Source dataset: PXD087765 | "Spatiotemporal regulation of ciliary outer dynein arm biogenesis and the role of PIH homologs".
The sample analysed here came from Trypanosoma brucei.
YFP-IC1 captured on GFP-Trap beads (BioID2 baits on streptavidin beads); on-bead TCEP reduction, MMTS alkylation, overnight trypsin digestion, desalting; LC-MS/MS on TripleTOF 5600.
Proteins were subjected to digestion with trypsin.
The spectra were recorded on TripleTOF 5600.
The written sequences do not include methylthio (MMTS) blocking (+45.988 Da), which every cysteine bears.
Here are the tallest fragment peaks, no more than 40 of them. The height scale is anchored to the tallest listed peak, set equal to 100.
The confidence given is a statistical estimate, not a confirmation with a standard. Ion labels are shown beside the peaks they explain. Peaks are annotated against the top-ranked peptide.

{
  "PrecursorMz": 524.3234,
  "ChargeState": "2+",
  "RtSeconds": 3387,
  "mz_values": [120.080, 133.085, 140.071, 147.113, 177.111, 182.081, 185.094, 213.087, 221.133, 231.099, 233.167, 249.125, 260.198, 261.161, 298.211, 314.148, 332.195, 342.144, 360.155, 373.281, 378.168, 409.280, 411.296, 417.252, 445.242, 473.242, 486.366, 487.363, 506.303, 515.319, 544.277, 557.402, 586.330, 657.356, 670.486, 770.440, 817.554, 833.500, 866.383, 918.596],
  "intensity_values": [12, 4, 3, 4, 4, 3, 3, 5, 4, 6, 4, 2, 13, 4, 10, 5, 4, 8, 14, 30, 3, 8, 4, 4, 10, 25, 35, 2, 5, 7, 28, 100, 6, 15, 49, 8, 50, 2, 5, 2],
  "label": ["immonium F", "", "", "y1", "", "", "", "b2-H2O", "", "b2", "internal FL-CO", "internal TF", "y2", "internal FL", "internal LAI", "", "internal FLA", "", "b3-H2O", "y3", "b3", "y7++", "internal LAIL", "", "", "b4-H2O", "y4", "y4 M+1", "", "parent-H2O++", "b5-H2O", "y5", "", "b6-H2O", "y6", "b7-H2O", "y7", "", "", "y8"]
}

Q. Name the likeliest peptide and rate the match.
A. ETFLAILLK (near certain, 99%)

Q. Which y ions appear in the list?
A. y1, y2, y3, y4, y5, y6, y7 and y8.

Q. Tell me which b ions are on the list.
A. b2 and b3.